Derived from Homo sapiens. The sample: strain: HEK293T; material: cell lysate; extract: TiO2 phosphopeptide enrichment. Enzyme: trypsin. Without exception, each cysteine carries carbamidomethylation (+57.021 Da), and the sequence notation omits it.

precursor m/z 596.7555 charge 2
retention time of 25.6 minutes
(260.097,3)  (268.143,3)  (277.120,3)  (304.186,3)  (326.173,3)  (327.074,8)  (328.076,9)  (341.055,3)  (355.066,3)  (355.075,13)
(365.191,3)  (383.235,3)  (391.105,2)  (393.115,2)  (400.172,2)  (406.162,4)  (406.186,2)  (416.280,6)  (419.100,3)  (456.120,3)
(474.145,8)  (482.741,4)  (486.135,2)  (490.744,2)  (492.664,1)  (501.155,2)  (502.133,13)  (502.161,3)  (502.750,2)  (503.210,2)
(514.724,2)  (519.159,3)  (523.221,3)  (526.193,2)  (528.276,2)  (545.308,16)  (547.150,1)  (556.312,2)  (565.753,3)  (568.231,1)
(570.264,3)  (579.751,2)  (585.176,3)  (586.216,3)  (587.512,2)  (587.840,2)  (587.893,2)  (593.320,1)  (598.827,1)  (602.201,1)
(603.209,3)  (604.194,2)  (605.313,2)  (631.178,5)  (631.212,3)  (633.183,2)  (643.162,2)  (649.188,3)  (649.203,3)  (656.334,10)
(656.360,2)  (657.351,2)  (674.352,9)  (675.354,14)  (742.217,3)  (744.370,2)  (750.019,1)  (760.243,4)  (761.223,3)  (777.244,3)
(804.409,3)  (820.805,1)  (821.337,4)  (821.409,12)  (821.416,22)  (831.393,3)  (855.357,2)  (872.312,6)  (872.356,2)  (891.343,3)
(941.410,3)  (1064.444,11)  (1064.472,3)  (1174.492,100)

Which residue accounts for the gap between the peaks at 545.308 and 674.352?
Delta = 129.044; match: glutamate (E) (residue mass 129.043).

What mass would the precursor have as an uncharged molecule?
The neutral mass is 1191.496 Da, from (m/z − 1.00728) × 2.

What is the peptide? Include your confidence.
QY[+79.9663]FEEIQR
How sure: 99%

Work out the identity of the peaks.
[(821.416, "y6"), (545.308, "y4"), (502.133, "b3-17"), (1064.444, "y7"), (656.334, "y5-18"), (674.352, "y5"), (872.312, "b6-18"), (631.178, "b4-17"), (406.162, "FEE internal"), (355.066, "b2-17"), (649.188, "Y[+79.9663]FEE internal"), (519.159, "b3"), (777.244, "b5"), (528.276, "y4-17"), (501.155, "b3-18")]

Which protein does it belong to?
Nuclear receptor coactivator 5 (NCOA5, Q9HCD5), residues 183 to 190.